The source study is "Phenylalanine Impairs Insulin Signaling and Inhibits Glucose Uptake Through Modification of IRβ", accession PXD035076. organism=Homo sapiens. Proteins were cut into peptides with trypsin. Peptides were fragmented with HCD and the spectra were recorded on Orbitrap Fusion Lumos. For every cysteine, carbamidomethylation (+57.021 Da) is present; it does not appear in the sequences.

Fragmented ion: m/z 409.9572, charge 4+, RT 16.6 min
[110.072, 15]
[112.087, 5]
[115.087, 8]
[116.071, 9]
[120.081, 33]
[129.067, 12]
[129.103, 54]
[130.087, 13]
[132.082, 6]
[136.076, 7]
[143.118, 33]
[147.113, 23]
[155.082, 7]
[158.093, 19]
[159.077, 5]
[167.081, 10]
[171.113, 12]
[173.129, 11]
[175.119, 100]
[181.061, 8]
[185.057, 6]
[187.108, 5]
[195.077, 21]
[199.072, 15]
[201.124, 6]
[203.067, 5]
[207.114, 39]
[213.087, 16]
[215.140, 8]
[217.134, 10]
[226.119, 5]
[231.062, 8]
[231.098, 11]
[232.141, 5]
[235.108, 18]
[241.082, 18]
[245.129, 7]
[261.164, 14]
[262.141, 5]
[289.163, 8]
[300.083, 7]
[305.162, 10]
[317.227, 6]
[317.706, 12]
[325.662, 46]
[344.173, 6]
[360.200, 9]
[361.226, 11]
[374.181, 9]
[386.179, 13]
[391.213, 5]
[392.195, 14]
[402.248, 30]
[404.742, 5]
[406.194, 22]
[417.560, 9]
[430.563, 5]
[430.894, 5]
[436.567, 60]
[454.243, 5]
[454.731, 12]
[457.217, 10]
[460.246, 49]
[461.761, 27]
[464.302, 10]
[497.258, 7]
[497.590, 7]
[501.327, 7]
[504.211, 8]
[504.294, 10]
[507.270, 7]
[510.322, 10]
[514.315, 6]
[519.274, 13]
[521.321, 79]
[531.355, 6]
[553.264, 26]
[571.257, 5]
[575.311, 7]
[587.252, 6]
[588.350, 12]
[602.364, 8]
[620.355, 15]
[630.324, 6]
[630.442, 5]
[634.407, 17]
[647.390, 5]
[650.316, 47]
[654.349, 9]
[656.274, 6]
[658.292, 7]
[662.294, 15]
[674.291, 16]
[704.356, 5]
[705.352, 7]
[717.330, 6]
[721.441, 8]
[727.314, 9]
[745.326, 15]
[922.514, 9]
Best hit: EEAGGRDGGSSLGFK(me)R
Confidence: very likely, 90%
Mods: methylation on K15
Formula: C67H109N23O25
Calculated monoisotopic mass: 1635.7965 Da
Precursor mass error: +2.0 ppm
Share of listed intensity explained: 38%
Cleavages seen: 12 of 15
Assigned peaks:
112.09,immonium R-NH3
120.08,immonium F
158.09,y1-NH3
175.12,y1
231.10,a2
241.08,b2-H2O
261.16,y4++
317.23,y2
317.71,y5++
361.23,y6++
386.18,internal-GGRD
404.74,y7++
417.56,y12+++
436.57,y13+++
460.25,y14+++
461.76,y9++
464.30,y3
504.29,y4-NH3
519.27,y10++
521.32,y4
634.41,y5
654.35,y13++
721.44,y6
922.51,y9